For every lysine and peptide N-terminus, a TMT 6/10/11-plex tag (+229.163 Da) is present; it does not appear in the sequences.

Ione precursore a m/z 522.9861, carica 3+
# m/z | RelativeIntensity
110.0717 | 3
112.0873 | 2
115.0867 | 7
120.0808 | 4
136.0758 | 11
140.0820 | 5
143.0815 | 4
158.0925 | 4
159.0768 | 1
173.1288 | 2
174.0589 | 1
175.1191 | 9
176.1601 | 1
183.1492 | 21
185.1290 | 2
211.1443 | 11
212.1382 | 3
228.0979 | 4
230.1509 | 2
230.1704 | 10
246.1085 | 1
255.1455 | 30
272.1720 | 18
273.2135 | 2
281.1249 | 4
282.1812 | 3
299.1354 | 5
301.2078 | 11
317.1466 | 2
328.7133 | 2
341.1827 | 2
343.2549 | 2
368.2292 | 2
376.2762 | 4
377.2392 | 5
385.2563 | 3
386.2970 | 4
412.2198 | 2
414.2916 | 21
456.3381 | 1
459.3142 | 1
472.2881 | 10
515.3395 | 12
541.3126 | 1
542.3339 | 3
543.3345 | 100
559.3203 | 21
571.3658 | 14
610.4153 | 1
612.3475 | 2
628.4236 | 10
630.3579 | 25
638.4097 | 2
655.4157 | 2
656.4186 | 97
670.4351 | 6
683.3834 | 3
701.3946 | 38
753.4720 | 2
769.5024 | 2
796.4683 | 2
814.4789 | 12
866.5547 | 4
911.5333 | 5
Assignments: 175.12 = y1; 272.17 = y2; 385.26 = y3; 472.29 = y4; 559.32 = y5; 630.36 = y6; 701.39 = y7; 814.48 = y8; 911.53 = y9; 301.21 = b1; 414.29 = b2; 543.33 = b3; 656.42 = b4; 753.47 = b5; 866.55 = b6; 158.09 = y1-NH3; 255.15 = y2-NH3; 368.23 = y3-NH3; 541.31 = y5-H2O; 612.35 = y6-H2O; 683.38 = y7-H2O; 796.47 = y8-H2O; 638.41 = b4-H2O; 273.21 = a1; 386.30 = a2; 515.34 = a3; 628.42 = a4; 115.09 = int(AA-CO); 143.08 = int(AA); 159.08 = int(AS); 183.15 = int(LP-CO); 185.13 = int(LA); 211.14 = int(LP); 228.10 = int(ASS-H2O); 246.11 = int(ASS); 282.18 = int(PLA); 317.15 = int(AASS); 112.09 = R-NH3 immonium; 230.17 = tag ion
Sequence: ALELPLAASSIPR (99%)
Mods: only the fixed ones
Calculated mass: 1565.9344 Da
Precursor mass error: +1.3 ppm
Backbone bonds with an ion: 12 of 12
Protein match: Microtubule-associated protein 1S (MAP1S, Q66K74)
Position in protein: 623-635
Measured neutral mass: 1565.936 Da

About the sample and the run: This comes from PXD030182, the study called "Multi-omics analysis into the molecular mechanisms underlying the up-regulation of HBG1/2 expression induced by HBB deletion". The sample analysed here came from Homo sapiens. Proteins were cut into peptides with trypsin. How were the spectra acquired? On LTQ Orbitrap, using HCD.